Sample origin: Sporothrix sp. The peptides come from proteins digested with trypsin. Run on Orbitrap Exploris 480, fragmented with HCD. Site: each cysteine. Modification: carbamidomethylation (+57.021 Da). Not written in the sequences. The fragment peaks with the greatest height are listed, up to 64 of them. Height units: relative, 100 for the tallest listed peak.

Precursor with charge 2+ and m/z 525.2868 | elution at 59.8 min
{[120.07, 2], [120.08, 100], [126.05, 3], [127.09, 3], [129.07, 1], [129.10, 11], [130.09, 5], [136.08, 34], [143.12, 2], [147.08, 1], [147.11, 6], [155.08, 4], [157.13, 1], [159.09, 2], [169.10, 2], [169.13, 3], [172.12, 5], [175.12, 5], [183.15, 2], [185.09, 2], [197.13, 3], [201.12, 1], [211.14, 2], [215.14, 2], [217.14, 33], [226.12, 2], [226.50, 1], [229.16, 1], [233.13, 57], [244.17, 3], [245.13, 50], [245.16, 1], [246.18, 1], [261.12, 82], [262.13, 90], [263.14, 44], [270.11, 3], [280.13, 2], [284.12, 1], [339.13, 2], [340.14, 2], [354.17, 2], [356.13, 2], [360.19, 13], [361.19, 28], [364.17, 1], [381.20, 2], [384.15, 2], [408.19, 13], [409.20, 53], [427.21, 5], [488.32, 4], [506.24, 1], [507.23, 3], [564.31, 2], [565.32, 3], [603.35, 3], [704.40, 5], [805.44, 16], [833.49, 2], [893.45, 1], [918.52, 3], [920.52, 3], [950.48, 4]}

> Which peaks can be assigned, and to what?
175.12 [y1] | 488.32 [y4] | 603.35 [y5] | 704.40 [y6] | 805.44 [y7] | 918.52 [y8] | 245.13 [b2] | 217.14 [a2]

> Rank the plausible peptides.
{"MLTTDLSLR": 0.99}